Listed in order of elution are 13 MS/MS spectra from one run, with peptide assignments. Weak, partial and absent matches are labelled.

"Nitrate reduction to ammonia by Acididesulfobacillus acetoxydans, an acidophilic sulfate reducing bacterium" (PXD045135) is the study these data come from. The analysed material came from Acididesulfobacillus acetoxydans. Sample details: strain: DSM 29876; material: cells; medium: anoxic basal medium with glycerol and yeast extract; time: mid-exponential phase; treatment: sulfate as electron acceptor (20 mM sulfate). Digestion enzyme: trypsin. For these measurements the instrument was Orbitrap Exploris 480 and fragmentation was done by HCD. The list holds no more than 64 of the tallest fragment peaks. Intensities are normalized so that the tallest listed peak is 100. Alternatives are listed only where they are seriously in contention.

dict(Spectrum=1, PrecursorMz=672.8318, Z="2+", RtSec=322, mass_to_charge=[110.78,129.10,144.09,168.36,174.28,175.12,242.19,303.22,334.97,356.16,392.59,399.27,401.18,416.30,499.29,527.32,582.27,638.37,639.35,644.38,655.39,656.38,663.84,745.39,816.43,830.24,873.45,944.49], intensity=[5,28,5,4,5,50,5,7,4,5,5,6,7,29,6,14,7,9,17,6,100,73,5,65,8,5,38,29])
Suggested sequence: ASGGQAGAPSASNAAK
Est. probability: 90%
PTMs: none
Precursor error: +4.5 ppm
Cleavages seen: 4 of 15
Stretches of unproven order: A1-Q5, P9-K16
Fragment ions: 745.39 = y8, 816.43 = y9, 873.45 = y10, 944.49 = y11, 401.18 = b5, 129.10 = y1-H2O, 582.27 = b8-H2O

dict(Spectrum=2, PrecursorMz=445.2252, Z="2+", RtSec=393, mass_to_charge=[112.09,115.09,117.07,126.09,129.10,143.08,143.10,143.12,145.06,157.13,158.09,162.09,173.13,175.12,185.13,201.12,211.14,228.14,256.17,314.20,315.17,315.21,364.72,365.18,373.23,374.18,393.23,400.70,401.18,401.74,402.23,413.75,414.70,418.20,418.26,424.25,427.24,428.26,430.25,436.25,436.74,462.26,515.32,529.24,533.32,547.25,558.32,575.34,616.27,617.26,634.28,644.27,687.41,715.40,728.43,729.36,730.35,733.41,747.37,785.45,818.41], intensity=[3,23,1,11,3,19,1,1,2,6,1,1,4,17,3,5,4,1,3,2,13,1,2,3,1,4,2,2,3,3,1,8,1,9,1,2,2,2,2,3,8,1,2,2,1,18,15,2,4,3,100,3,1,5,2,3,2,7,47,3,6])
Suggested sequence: AALSENER
Est. probability: 99%
PTMs: none
Precursor error: +6.4 ppm
Cleavages seen: 6 of 7
Stretches of unproven order: N6-E7
Fragment ions: 175.12 = y1, 418.20 = y3, 547.25 = y4, 634.28 = y5, 747.37 = y6, 374.18 = y6++, 818.41 = y7, 143.08 = b2, 256.17 = b3, 158.09 = y1-NH3, 401.18 = y3-NH3, 529.24 = y4-H2O, 616.27 = y5-H2O, 617.26 = y5-NH3, 729.36 = y6-H2O, 365.18 = y6-H2O++, 400.70 = y7-H2O++, 115.09 = a2, 157.13 = int AL-CO, 173.13 = int LS-CO, 185.13 = int AL, 201.12 = int LS, 112.09 = immonium R-NH3

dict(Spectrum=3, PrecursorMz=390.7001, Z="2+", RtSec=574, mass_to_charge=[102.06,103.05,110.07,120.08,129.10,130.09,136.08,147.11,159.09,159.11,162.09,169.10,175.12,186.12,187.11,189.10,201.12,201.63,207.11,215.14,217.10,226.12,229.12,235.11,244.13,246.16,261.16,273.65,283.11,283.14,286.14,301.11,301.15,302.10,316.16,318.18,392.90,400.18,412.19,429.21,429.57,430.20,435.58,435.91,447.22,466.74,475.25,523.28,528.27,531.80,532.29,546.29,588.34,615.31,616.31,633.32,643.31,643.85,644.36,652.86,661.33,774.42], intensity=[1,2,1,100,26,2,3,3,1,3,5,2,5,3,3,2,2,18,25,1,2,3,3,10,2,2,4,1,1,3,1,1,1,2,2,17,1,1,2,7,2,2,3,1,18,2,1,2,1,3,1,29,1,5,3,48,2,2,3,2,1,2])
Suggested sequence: FSVEGNK
Est. probability: 99%
PTMs: none
Precursor error: +5.5 ppm
Cleavages seen: 6 of 6
Stretches of unproven order: none
Fragment ions: 147.11 = y1, 261.16 = y2, 318.18 = y3, 447.22 = y4, 546.29 = y5, 273.65 = y5++, 633.32 = y6, 235.11 = b2, 129.10 = y1-H2O, 130.09 = y1-NH3, 244.13 = y2-NH3, 301.15 = y3-NH3, 429.21 = y4-H2O, 615.31 = y6-H2O, 217.10 = b2-H2O, 316.16 = b3-H2O, 207.11 = a2, 159.11 = int SV-CO, 169.10 = int SV-H2O, 187.11 = int SV, 201.12 = int VE-CO, 229.12 = int VE, 283.11 = int EGN-H2O, 286.14 = int VEG, 301.11 = int EGN, 102.06 = immonium E, 120.08 = immonium F

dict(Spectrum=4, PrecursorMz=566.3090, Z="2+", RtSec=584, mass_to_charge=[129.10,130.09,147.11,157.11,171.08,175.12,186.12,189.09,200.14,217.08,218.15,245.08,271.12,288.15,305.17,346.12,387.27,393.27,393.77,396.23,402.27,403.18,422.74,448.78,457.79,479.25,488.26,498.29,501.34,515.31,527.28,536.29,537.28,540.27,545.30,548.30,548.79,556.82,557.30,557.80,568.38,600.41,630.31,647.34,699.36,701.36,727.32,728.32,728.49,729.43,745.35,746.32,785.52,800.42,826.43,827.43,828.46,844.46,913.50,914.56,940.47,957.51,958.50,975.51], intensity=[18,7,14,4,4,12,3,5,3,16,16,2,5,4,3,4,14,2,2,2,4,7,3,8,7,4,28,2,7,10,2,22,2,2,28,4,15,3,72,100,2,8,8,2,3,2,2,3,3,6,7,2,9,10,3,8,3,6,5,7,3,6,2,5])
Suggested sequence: MRDARDVLR
Est. probability: 98%
PTMs: none
Precursor error: +4.9 ppm
Cleavages seen: 5 of 8
Stretches of unproven order: M1-R2, A4-R5, V7-L8
Fragment ions: 175.12 = y1, 387.27 = y3, 729.43 = y6, 844.46 = y7, 422.74 = y7++, 288.15 = b2, 403.18 = b3, 630.31 = b5, 745.35 = b6, 479.25 = b8++, 157.11 = y1-H2O, 827.43 = y7-NH3, 271.12 = b2-NH3, 727.32 = b6-H2O, 728.32 = b6-NH3, 940.47 = b8-NH3, 557.30 = parent-H2O++, 557.80 = parent-NH3++
Likely interfering peptide: TDEGKVVAIAK, charge 2, m/z 565.83; its peaks: 147.11 = y1, 217.08 = b2, 218.15 = y2, 346.12 = b3, 402.27 = y4, 501.34 = y5, 600.41 = y6, 785.52 = y8, 800.42 = b8, 913.50 = b9

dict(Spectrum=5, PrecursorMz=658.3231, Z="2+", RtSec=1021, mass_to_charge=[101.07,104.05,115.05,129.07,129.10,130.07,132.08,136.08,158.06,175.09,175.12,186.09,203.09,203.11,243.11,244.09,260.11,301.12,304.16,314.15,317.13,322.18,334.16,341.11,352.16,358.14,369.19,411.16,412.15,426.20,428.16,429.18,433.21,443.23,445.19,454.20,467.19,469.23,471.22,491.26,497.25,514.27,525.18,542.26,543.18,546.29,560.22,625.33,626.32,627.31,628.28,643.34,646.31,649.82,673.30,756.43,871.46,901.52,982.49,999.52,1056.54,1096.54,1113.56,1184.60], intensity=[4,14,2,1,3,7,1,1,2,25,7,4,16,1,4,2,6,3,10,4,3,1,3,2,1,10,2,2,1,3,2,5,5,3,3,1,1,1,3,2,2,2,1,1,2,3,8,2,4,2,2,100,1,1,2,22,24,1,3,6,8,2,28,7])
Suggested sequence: MAGGQDIPIEER
Est. probability: 99%
PTMs: none
Precursor error: +6.0 ppm
Cleavages seen: 11 of 11
Stretches of unproven order: none
Fragment ions: 175.12 = y1, 304.16 = y2, 433.21 = y3, 546.29 = y4, 643.34 = y5, 756.43 = y6, 871.46 = y7, 999.52 = y8, 1056.54 = y9, 1113.56 = y10, 1184.60 = y11, 203.09 = b2, 260.11 = b3, 317.13 = b4, 445.19 = b5, 560.22 = b6, 673.30 = b7, 625.33 = y5-H2O, 626.32 = y5-NH3, 982.49 = y8-NH3, 491.26 = y8-H2O++, 1096.54 = y10-NH3, 428.16 = b5-NH3, 175.09 = a2, 115.05 = int GG, 129.07 = int AG, 186.09 = int GQ, 243.11 = int GGQ, 244.09 = int QD, 301.12 = int GQD, 314.15 = int AGGQ, 358.14 = int GGQD, 469.23 = int PIEE, 101.07 = immonium Q, 104.05 = immonium M

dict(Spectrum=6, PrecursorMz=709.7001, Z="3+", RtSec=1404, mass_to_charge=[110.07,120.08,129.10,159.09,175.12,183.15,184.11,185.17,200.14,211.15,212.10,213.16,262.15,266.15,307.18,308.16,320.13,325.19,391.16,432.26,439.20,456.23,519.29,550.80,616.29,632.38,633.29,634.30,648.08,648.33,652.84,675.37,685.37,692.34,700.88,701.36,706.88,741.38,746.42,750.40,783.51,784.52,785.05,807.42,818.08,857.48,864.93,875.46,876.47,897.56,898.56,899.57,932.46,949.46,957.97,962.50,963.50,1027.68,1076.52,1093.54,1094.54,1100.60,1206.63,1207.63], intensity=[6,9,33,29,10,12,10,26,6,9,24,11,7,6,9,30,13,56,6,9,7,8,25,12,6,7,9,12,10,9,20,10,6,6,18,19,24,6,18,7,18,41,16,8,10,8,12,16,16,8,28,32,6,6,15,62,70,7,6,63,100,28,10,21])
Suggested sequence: VLWDNSPNTPGSAIGKDVEK
Est. probability: 90%
PTMs: none
Precursor error: +6.6 ppm
Cleavages seen: 7 of 19
Stretches of unproven order: V1-L2, P7-T9, P10-I14, G15-K20
Fragment ions: 675.37 = y6, 1100.60 = y11, 550.80 = y11++, 706.88 = y14++, 750.40 = y15++, 807.42 = y16++, 864.93 = y17++, 957.97 = y18++, 213.16 = b2, 129.10 = y1-H2O, 741.38 = y15-H2O++, 949.46 = y18-NH3++, 185.17 = a2, 159.09 = immonium W
Likely interfering peptide: NPIMSENISGLSR, charge 2, m/z 709.36; its peaks: 175.12 = y1, 212.10 = b2, 262.15 = y2, 325.19 = b3, 432.26 = y4, 456.23 = b4, 519.29 = y5, 632.38 = y6, 746.42 = y7, 875.46 = y8, 962.50 = y9, 1093.54 = y10, 1206.63 = y11

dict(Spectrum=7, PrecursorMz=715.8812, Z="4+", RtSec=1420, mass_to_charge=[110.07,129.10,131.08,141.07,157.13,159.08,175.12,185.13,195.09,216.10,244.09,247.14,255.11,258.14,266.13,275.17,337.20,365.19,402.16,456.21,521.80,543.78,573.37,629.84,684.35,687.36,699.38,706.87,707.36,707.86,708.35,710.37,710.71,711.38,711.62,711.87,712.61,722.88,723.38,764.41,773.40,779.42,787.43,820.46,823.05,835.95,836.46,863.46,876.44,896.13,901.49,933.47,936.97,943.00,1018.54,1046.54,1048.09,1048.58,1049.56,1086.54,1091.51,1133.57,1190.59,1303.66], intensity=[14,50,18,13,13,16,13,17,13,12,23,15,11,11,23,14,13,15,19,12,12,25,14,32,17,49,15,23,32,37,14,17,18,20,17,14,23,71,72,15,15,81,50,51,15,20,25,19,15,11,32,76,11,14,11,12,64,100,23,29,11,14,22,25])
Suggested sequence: GTNEVAGHPIDVIIADSETRPDVAKQK
Est. probability: 99%
PTMs: none
Precursor error: +8.0 ppm
Cleavages seen: 15 of 26
Stretches of unproven order: G1-T2, A6-H8, P9-I10, S17-E18, T19-D22, V23-K25, Q26-K27
Fragment ions: 275.17 = y2, 573.37 = y5, 521.80 = y9++, 629.84 = y11++, 687.36 = y12++, 722.88 = y13++, 779.42 = y14++, 835.95 = y15++, 943.00 = y17++, 1048.09 = y19++, 787.43 = y22+++, 820.46 = y23+++, 863.46 = y24+++, 901.49 = y25+++, 159.08 = b2, 402.16 = b4, 1091.51 = b11, 1190.59 = b12, 1303.66 = b13, 129.10 = y1-H2O, 258.14 = y2-NH3, 141.07 = b2-H2O, 255.11 = b3-H2O, 131.08 = a2, 711.38 = parent-H2O++++, 711.62 = parent-NH3++++, 157.13 = int IA-CO, 185.13 = int IA, 195.09 = int GH, 216.10 = int TN, 244.09 = int NE, 266.13 = int AGH, 365.19 = int VAGH, 110.07 = immonium H, 711.87 = parent-NH3++++ 13C, 723.38 = y13++ 13C, 836.46 = y15++ 13C

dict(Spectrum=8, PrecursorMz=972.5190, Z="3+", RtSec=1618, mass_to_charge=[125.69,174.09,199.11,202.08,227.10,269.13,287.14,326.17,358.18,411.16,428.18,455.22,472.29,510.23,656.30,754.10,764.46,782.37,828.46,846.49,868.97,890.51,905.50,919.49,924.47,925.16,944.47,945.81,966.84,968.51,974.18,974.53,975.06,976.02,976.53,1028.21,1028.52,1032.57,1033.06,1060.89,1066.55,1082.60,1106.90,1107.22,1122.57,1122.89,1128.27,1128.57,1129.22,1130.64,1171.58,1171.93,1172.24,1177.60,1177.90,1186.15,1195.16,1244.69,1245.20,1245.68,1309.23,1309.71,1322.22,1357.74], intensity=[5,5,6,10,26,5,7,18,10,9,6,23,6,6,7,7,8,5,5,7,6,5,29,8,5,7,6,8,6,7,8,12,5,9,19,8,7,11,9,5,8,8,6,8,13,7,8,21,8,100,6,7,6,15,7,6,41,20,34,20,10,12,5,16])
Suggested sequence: SNPEVEPVILTGQSRTHLENLEPLSR
Est. probability: 90%
PTMs: none
Precursor error: +7.0 ppm
Cleavages seen: 11 of 25
Stretches of unproven order: S1-N2, P7-V8, G12-E19, N20-E22, P23-R26
Fragment ions: 472.29 = y4, 828.46 = y7, 868.97 = y15++, 919.49 = y16++, 976.02 = y17++, 1032.57 = y18++, 1130.64 = y20++, 1195.16 = y21++, 1244.69 = y22++, 1309.23 = y23++, 1357.74 = y24++, 905.50 = y24+++, 202.08 = b2, 428.18 = b4, 656.30 = b6, 1186.15 = y21-H2O++, 411.16 = b4-NH3, 510.23 = b5-NH3, 174.09 = a2, 966.84 = parent-NH3+++, 269.13 = int TGQ-H2O, 287.14 = int TGQ, 326.17 = int PEV, 455.22 = int PEVE, 976.53 = y17++ 13C, 1245.20 = y22++ 13C

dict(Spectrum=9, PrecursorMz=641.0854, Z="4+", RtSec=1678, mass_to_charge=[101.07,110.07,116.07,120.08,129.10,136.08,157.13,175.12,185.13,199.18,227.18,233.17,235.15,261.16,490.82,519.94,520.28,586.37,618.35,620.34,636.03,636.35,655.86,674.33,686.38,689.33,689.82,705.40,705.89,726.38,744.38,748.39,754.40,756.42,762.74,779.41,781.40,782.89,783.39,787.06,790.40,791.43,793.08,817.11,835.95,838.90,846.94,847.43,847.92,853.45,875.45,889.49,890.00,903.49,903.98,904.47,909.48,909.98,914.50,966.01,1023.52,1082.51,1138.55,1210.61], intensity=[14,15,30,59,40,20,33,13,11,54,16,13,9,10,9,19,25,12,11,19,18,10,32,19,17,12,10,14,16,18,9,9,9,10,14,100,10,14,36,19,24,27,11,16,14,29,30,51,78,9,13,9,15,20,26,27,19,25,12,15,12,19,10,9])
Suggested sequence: QSGNPFIFIPLHKGSDKFMNQR
Est. probability: 90%
PTMs: none
Precursor error: +4.5 ppm
Cleavages seen: 8 of 21
Stretches of unproven order: Q1-F6, P10-L11, G14-Q21
Fragment ions: 175.12 = y1, 1082.51 = y9, 1210.61 = y10, 674.33 = y11++, 779.41 = y13++, 519.94 = y13+++, 835.95 = y14++, 909.48 = y15++, 966.01 = y16++, 744.38 = b7, 101.07 = a1, 110.07 = immonium H, 120.08 = immonium F, 520.28 = y13+++ 13C

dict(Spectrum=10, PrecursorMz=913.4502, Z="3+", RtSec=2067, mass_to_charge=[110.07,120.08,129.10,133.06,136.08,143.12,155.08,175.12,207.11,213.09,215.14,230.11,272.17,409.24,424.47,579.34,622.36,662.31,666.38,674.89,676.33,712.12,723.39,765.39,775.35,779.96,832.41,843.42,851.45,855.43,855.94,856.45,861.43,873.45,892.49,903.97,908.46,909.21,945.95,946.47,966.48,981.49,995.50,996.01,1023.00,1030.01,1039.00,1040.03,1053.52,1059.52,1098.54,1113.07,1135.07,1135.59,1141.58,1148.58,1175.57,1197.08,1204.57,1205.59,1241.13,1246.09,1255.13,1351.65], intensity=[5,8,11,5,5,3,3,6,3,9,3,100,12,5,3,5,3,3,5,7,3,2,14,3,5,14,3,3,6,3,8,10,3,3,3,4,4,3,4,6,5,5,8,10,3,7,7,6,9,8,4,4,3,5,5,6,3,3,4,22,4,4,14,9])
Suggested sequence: GGPEYRDGKLMFPGGTGLGVSFADVPN
Est. probability: 90%
PTMs: none
Precursor error: +4.3 ppm
Cleavages seen: 11 of 26
Stretches of unproven order: G1-R6, G8-M11, P13-T16, G17-G19, F22-D24
Fragment ions: 133.06 = y1, 230.11 = y2, 662.31 = y6, 1040.03 = y21++, 775.35 = b7, 1204.57 = b11, 1351.65 = b12, 676.33 = b12++, 832.41 = b16++, 945.95 = b19++, 995.50 = b20++, 1039.00 = b21++, 1205.59 = b24++, 1255.13 = b25++, 213.09 = y2-NH3, 908.46 = b18-H2O++, 1030.01 = b21-H2O++, 1197.08 = b24-NH3++, 1246.09 = b25-H2O++, 155.08 = int GP, 120.08 = immonium F, 136.08 = immonium Y, 996.01 = b20++ 13C

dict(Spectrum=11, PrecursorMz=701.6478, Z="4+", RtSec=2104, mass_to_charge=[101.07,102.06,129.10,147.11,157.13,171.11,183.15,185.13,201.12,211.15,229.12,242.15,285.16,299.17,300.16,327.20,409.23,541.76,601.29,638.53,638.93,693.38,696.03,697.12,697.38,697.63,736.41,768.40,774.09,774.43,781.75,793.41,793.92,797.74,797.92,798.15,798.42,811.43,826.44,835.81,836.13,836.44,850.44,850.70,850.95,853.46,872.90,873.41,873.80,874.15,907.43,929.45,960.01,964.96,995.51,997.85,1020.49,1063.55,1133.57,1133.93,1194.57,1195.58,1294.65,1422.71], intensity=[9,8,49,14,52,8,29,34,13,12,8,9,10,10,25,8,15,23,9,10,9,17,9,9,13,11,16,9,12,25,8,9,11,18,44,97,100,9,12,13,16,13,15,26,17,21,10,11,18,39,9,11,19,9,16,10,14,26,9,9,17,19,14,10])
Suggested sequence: ALDIALGQIEKQFGKGSIMKLGEASAK
Est. probability: 60%
Fragment ions: 147.11 = y1, 826.44 = y16++, 736.41 = y21+++, 774.09 = y22+++, 873.80 = y25+++, 185.13 = b2, 300.16 = b3, 129.10 = y1-H2O, 201.12 = y2-NH3, 157.13 = a2, 697.38 = parent-NH3++++, 101.07 = immonium Q, 102.06 = immonium E, 697.63 = parent-NH3++++ 13C, 774.43 = y22+++ 13C

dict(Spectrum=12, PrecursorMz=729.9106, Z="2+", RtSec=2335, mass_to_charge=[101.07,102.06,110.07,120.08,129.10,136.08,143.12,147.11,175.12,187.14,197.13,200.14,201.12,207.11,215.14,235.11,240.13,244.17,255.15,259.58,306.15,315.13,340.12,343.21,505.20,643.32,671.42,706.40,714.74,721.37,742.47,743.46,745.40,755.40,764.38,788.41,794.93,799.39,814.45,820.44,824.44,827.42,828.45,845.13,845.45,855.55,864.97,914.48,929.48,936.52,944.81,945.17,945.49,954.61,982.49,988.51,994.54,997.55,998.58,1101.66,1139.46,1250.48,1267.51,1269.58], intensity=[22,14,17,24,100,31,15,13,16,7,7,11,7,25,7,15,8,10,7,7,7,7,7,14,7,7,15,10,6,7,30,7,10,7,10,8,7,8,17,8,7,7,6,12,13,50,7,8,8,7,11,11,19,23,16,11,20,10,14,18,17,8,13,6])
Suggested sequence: GDGQFVLAGNIIVR
Est. probability: 90%
PTMs: none
Precursor error: +5.2 ppm
Cleavages seen: 6 of 13
Stretches of unproven order: G1-Q4, G9-V13
Fragment ions: 175.12 = y1, 671.42 = y6, 742.47 = y7, 855.55 = y8, 954.61 = y9, 1101.66 = y10, 505.20 = b5, 788.41 = b8, 340.12 = b4-H2O, 827.42 = b9-H2O, 101.07 = immonium Q, 120.08 = immonium F

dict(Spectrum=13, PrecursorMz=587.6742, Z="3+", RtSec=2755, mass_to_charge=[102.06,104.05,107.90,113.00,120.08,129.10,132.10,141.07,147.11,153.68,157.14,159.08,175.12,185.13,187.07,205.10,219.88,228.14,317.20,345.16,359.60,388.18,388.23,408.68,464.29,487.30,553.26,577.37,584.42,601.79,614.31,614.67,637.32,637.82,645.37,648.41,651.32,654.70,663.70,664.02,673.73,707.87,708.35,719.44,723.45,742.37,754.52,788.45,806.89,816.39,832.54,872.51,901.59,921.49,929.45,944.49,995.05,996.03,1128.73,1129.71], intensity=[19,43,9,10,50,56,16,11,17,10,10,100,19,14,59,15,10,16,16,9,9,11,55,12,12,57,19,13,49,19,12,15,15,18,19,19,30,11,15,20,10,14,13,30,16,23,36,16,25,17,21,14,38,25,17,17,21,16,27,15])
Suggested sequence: DAEGFINLFGLPLKVK
Est. probability: 90%
PTMs: none
Precursor error: +7.7 ppm
Cleavages seen: 7 of 15
Stretches of unproven order: D1-A2, G4-I6, N7-L8, G10-L11, P12-V15
Fragment ions: 147.11 = y1, 584.42 = y5, 754.52 = y7, 901.59 = y8, 1128.73 = y10, 723.45 = y13++, 187.07 = b2, 129.10 = y1-H2O, 159.08 = a2, 102.06 = immonium E, 120.08 = immonium F
Likely interfering peptide: MVNIAMHGHNPVLSEMVVAAAR, charge 4, m/z 587.55; its peaks: 175.12 = y1, 317.20 = y3, 345.16 = b3, 388.23 = y4, 487.30 = y5